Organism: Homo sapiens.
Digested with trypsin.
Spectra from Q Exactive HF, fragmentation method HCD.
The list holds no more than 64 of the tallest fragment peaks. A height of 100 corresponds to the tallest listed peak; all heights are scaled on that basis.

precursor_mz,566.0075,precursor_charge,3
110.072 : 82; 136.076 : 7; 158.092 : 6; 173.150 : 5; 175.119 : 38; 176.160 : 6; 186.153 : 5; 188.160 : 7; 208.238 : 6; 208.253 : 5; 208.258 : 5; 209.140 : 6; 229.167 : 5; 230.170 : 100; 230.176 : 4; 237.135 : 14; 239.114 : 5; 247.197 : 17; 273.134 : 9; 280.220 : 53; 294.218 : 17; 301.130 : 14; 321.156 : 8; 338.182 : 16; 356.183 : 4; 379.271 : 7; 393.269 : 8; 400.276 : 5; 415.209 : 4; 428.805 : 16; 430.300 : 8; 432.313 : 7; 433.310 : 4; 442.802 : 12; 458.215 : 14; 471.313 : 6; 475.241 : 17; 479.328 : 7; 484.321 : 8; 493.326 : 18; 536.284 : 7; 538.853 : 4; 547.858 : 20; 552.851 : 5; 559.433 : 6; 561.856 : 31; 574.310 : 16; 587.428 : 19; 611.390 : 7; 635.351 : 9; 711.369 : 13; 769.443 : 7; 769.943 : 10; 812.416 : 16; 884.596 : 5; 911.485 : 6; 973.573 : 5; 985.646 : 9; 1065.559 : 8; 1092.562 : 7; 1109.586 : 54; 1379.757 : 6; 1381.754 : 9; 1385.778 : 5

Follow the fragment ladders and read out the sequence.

The precursor at m/z 566.0075, charge 3+, has a neutral mass of 1695.001 Da.

The y ladder begins at 19.018 (water plus a proton) and is read from the C-terminus:
y1 175.119: +156.101 = R
y2 338.182: +163.063 = Y
y3 475.241: +137.059 = H
y4 574.310: +99.069 = V
y5 711.369: +137.059 = H
y6 812.416: +101.047 = T
y7 911.485: +99.069 = V
y9 1109.586: +198.101 = a gap that may be P + T (this step gives no order)
From the final y ion to the full peptide (MH+): 586.42 = K(+229.16) with the terminal +229.16

b-ion series, N-terminus onward, starting at 1.007 (a proton):
b1 587.428: +586.421 = K(+229.16) with the terminal +229.16
b ion 884.596: +297.168 = a gap that this step does not resolve
b ion 985.646: +101.050 = T

Reading, N- to C-terminus: (+229.16)-K(+229.16)<198.101>VTHVHYR (unresolved stretches are given as masses).

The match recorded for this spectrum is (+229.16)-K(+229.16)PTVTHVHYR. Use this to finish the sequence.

198.101 = PT (calculated 198.100)
The peptide's calculated mass is 1694.999 Da.

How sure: almost certain, 99%
Peak labels: 175.119 (y1), 338.182 (y2), 475.241 (y3), 574.310 (y4), 711.369 (y5), 812.416 (y6), 911.485 (y7), 1109.586 (y9), 587.428 (b1), 294.218 (b1 2+), 393.269 (b3 2+), 884.596 (b4), 442.802 (b4 2+), 985.646 (b5), 493.326 (b5 2+), 561.856 (b6 2+), 611.390 (b7 2+), 158.092 (y1-NH3), 321.156 (y2-NH3), 458.215 (y3-NH3), 1092.562 (y9-NH3), 484.321 (b5-H2O 2+), 552.851 (b6-H2O 2+), 559.433 (a1), 209.140 (int(HV-CO)), 237.135 (int(HV)), 239.114 (int(TH)), 273.134 (int(HY-CO)), 301.130 (int(HY)), 536.284 (int(PTVTH)), 635.351 (int(PTVTHV)), 110.072 (imm H), 136.076 (imm Y), 230.170 (cleaved tag)